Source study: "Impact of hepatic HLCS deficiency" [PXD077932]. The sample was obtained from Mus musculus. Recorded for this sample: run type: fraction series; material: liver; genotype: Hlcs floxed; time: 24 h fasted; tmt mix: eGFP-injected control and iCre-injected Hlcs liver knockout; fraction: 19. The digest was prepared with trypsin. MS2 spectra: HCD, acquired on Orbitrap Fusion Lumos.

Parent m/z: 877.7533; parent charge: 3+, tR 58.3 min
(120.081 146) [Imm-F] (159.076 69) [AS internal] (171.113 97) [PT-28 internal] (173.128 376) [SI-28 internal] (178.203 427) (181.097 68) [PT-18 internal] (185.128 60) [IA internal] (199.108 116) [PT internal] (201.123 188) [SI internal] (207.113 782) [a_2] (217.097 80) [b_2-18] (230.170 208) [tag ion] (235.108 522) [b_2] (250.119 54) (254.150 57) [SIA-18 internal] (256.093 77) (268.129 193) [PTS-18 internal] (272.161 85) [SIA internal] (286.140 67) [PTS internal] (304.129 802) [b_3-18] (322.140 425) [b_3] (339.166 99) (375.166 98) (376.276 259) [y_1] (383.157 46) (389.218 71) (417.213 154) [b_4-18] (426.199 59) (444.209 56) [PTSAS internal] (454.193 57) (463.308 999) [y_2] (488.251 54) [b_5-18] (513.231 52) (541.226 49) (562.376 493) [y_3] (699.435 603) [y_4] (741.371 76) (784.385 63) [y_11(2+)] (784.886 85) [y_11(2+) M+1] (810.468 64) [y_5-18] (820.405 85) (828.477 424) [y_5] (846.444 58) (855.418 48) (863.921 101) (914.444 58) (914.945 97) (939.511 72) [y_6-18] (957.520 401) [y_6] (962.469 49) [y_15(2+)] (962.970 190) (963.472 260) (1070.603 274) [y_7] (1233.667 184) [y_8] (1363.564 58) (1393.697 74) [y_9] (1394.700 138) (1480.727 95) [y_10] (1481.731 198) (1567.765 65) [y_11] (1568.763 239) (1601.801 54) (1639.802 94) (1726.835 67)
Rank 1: SFSIASDPTSASSC[+57.0215]YLEEHVSK[+229.1629] (almost certain)
Modified residues: carbamidomethylation on C14 and a TMT 6/10/11-plex tag on K22 | Formula: C110[13C]4H176N27[15N]O41S | Monoisotopic mass: 2630.2373 Da | Precursor error: +0.3 ppm | Matched intensity: 75% | Cleavages seen: 14 of 21 | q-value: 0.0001